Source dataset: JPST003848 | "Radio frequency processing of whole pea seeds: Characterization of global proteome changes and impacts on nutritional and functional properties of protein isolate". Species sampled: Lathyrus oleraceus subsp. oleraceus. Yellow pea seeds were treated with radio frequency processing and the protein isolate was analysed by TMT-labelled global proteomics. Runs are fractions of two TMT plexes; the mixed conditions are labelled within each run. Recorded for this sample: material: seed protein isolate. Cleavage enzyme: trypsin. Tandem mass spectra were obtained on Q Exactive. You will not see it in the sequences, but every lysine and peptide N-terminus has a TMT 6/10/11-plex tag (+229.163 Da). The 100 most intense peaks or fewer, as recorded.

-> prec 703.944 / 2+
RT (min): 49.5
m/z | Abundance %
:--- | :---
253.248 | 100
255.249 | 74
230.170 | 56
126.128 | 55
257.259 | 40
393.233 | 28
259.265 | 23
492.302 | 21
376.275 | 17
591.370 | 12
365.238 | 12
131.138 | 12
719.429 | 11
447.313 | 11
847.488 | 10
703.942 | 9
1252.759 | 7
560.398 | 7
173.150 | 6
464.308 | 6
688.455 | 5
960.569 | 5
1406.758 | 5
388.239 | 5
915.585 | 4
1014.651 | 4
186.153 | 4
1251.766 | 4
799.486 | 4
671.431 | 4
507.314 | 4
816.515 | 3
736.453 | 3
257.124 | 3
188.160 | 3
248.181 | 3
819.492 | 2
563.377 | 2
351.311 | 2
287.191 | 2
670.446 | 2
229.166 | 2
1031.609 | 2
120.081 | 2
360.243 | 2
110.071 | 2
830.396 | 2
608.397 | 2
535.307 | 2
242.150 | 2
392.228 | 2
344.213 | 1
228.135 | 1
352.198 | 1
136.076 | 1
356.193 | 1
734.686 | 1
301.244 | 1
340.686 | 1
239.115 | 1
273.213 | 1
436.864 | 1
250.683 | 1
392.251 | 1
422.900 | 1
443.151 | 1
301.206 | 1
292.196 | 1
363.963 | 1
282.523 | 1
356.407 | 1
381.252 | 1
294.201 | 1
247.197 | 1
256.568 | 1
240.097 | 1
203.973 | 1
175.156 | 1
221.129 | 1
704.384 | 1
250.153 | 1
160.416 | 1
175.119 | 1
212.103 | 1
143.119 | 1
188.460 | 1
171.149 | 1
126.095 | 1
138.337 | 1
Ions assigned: 376.275 [y1+] | 447.313 [y2+] | 560.398 [y3+] | 688.455 [y4+] | 816.515 [y5+] | 915.585 [y6+] | 1014.651 [y7+] | 393.233 [b1+] | 492.302 [b2+] | 591.370 [b3+] | 719.429 [b4+] | 847.488 [b5+] | 960.569 [b6+] | 1031.609 [b7+] | 670.446 [y4-H2O+] | 671.431 [y4-NH3+] | 799.486 [y5-NH3+] | 365.238 [a1+] | 464.308 [a2+] | 563.377 [a3+] | 819.492 [a5+] | 703.942 [prec++] | 356.193 [int(VQQ)] | 136.076 [immonium Y] | 230.170 [whole tag] | 126.128 [reporter ion] | 131.138 [reporter ion]
Leading candidate: YVVQQLAK (almost certain, 99%)
Monoisotopic mass: 1405.8699 Da; Share of listed intensity explained: 48%; Bond coverage: 7 of 7; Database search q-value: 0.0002; Source protein: NAD-dependent epimerase/dehydratase domain-containing protein (KIW84_061756, A0A9D4W523); Location: 96-103; Species: Pisum sativum; Neutral mass: 1405.873 Da; Residues whose order the peaks leave open: none